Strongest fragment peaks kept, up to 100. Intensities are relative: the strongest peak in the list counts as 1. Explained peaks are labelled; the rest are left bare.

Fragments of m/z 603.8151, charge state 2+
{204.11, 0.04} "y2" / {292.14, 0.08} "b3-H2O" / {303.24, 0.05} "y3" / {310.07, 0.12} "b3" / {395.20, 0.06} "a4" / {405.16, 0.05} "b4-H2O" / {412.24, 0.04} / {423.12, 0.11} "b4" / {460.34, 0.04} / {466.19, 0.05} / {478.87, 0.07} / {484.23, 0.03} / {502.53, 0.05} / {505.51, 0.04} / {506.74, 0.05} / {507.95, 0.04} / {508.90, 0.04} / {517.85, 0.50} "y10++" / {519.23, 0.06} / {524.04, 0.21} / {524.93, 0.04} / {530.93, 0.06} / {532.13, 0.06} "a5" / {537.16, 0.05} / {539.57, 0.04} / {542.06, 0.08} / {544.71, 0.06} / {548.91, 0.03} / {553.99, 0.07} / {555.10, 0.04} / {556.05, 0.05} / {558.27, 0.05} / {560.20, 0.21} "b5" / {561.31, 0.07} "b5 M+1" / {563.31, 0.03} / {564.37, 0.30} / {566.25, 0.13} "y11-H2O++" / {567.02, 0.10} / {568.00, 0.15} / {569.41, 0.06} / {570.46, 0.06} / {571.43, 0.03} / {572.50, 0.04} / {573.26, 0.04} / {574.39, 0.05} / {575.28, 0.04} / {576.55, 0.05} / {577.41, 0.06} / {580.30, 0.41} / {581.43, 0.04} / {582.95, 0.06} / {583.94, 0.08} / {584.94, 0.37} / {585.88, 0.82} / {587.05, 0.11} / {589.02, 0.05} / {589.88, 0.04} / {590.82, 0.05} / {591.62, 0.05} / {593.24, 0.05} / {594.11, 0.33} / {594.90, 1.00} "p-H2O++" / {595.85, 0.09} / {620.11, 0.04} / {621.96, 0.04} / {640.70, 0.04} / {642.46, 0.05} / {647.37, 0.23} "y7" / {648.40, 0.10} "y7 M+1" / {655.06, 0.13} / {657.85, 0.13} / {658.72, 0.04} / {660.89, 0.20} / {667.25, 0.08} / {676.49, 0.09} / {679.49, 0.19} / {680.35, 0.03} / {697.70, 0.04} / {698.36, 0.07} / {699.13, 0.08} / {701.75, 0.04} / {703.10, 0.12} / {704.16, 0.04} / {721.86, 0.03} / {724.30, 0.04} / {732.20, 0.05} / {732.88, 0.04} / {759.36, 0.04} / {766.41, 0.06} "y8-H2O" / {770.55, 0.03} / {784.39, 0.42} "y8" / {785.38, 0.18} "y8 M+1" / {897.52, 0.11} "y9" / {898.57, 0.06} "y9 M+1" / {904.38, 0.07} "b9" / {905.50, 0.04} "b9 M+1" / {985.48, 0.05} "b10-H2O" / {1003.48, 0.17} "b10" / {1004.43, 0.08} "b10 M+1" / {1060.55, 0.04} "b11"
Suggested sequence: GDHLHSGTVVGK (prob. 99%)
Modifications: none
Elemental formula: C51H83N17O17
Theoretical neutral mass: 1205.6153 Da
Intensity explained: 38%
Bond coverage: 7 of 11
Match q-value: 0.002
Order taken from the database: G1-D2, S6-V9

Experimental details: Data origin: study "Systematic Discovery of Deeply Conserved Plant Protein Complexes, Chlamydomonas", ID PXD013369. The sample under study is from Chlamydomonas reinhardtii. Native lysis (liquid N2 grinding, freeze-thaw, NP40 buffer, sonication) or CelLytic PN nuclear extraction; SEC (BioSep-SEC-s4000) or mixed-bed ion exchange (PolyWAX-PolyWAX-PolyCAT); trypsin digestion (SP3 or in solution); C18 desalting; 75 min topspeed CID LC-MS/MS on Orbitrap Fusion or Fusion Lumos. Digestion of the proteins employed trypsin. How were the ions fragmented? By CID. Fragment tolerance: 0.5 m/z.